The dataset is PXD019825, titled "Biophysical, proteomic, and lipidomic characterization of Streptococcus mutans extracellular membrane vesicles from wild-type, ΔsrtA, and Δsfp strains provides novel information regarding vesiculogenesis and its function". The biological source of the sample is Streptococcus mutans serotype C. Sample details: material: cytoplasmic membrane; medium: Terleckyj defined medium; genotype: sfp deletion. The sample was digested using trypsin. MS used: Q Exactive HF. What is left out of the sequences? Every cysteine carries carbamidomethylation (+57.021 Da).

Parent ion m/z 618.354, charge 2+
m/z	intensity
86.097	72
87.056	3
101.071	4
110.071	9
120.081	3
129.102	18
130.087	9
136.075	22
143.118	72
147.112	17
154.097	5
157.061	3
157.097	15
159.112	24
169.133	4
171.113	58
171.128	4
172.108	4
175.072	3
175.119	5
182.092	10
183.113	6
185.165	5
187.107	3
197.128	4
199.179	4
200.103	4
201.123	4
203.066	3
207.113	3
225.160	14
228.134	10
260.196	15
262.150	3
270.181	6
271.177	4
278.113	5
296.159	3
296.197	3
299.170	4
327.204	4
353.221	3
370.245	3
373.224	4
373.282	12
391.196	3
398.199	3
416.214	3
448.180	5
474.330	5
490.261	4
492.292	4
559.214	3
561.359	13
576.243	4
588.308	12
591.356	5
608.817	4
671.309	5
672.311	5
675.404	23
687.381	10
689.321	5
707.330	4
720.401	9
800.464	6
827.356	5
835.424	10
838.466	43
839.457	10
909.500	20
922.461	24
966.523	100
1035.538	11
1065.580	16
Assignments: 966.52 -> y9, 143.12 -> a2, 86.10 -> immonium L/I, 171.11 -> b2, 838.47 -> y7, 675.40 -> y6, 136.08 -> immonium Y, 909.50 -> y8, 129.10 -> y1-H2O, 147.11 -> y1, 1065.58 -> y10, 157.10 -> internal VG, 260.20 -> y2, 561.36 -> y5, 373.28 -> y3, 228.13 -> internal VGA, 130.09 -> y1-NH3, 270.18 -> b3, 278.11 -> internal YN, 474.33 -> y4, 327.20 -> b4, 391.20 -> internal VGAY, 416.21 -> internal NSTI, 87.06 -> immonium N
Peptide: GLVGAYNSTILK, 99%
Modifications: none
Chemical formula: C56H94N14O17
Calculated mass: 1234.6921 Da
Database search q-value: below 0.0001
Protein: ATP synthase gamma chain (atpG, P95788)
Position in protein: 89-100
Measured neutral mass: 1234.693 Da
Residues the ladder does not order: G1-L2
Probably mixed in: EVDRDPDLLIVSQPTR (3+, m/z 618.33): 175.12 -> y1, 588.31 -> y5, 687.38 -> y6, 800.46 -> y7, 827.36 -> b7